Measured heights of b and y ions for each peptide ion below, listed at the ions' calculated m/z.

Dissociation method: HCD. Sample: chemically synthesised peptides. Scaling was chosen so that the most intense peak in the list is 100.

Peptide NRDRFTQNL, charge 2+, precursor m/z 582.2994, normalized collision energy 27
132.102	7	y1
246.145	26	y2
271.151	28	b2
374.203	10	y3
386.178	100	b3
395.701	13	b6^2+
459.731	20	b7^2+
516.752	64	b8^2+
542.279	11	b4
778.421	100	y6
893.448	50	y7

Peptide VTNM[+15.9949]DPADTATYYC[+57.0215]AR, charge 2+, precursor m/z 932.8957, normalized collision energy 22
175.119	4	y1
246.156	6	y2
315.166	5	b3
406.187	20	y3
462.202	15	b4
569.250	35	y4
577.229	58	b5
644.785	6	y11^2+
702.298	3	y12^2+
732.313	21	y5
745.319	7	b7
775.816	8	y13^2+
832.838	61	y14^2+
833.361	35	y6
860.345	13	b8
883.361	22	y15^2+
904.398	20	y7
961.393	8	b9
1005.446	28	y8
1032.430	8	b10
1120.473	16	y9
1133.478	7	b11
1191.510	6	y10
1288.563	100	y11
1296.541	9	b12
1403.590	29	y12
1459.605	6	b13
1550.625	7	y13
1619.635	2	b14
1664.668	1	y14
1690.672	1	b15

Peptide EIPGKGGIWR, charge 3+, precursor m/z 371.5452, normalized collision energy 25
175.119	2	y1
243.134	4	b2
358.714	8	y6^2+
361.198	8	y2
387.224	17	y7^2+
435.751	100	y8^2+
531.304	3	y4
588.325	22	y5
716.420	4	y6
773.442	12	y7

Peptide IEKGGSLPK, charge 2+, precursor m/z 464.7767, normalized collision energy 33
147.113	61	y1
243.134	19	b2
244.166	100	y2
343.713	33	y7^2+
357.250	5	y3
408.235	14	y8^2+
428.250	4	b4
501.303	8	y5
558.325	67	y6
572.304	13	b6
685.388	9	b7
686.420	74	y7
815.462	40	y8

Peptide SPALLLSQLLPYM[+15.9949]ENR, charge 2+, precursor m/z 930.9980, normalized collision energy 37
175.119	10	y1
185.092	25	b2
256.129	100	b3
289.162	18	y2
369.213	61	b4
418.204	6	y3
482.297	38	b5
565.240	2	y4
595.381	12	b6
682.413	2	b7
728.303	2	y5
810.472	3	b8
825.356	31	y6
923.556	2	b9
938.440	11	y7
1051.524	7	y8
1179.583	3	y9
1266.615	10	y10
1379.699	6	y11
1492.783	2	y12

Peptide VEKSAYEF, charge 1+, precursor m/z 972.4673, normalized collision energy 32
229.118	46	b2
295.129	16	y2
357.213	47	b3
444.245	86	b4
515.282	100	b5
678.346	100	b6
744.356	91	y6
807.388	73	b7
873.399	13	y7

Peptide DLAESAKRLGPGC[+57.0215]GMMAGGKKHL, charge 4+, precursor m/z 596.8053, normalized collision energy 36
132.102	16	y1
229.118	100	b2
269.161	77	y2
291.690	4	y5^2+
300.155	31	b3
320.200	14	y6^2+
355.719	15	y7^2+
397.256	12	y3
421.239	11	y8^2+
429.198	6	b4
436.235	1	b8^2+
448.551	1	y13^3+
486.760	2	y9^2+
515.270	4	y10^2+
516.230	2	b5
521.288	3	b10^2+
525.351	2	y4
557.286	4	y16^3+
582.372	5	y5
595.286	1	y11^2+
599.985	2	y17^3+
623.664	3	y18^3+
623.796	4	y12^2+
639.394	28	y6
652.674	17	y19^3+
672.323	2	y13^2+
678.340	1	b13^2+
695.689	13	y20^3+
700.833	2	y14^2+
706.020	1	b21^3+
706.851	17	b14^2+
710.431	29	y7
715.362	2	b7
719.368	30	y21^3+
757.375	2	y15^2+
772.371	10	b15^2+
835.426	2	y16^2+
837.892	3	b16^2+
841.471	12	y8
899.474	3	y17^2+
972.512	1	y9
978.508	5	y19^2+
1029.533	3	y10

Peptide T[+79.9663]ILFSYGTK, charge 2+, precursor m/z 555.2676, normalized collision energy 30
147.113	4	y1
248.160	2	y2
295.105	4	b2
305.182	6	y3
408.219	5	y7^2+
464.761	1	y8^2+
468.245	7	y4
555.277	30	y5
702.346	77	y6
815.430	100	y7
928.514	31	y8

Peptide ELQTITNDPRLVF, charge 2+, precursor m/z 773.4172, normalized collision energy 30
166.086	2	y1
243.134	4	b2
265.155	1	y2
371.193	9	b3
472.240	8	b4
585.324	1	b5
631.393	100	y5
746.420	2	y6
860.462	7	y7
961.510	35	y8
1074.594	11	y9
1175.642	16	y10
1303.700	3	y11

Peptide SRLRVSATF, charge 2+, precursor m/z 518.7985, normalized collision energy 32
166.086	100	y1
244.140	11	b2
257.166	22	b4^2+
267.134	94	y2
350.217	11	b6^2+
385.735	17	b7^2+
436.259	61	b8^2+
475.283	11	y8^2+
513.326	11	b4
680.373	11	y6
793.457	61	y7

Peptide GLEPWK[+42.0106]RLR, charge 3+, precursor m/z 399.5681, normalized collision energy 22
171.113	15	b2
300.155	2	b3
307.708	2	y4^2+
400.748	3	y5^2+
449.275	100	y6^2+
513.796	94	y7^2+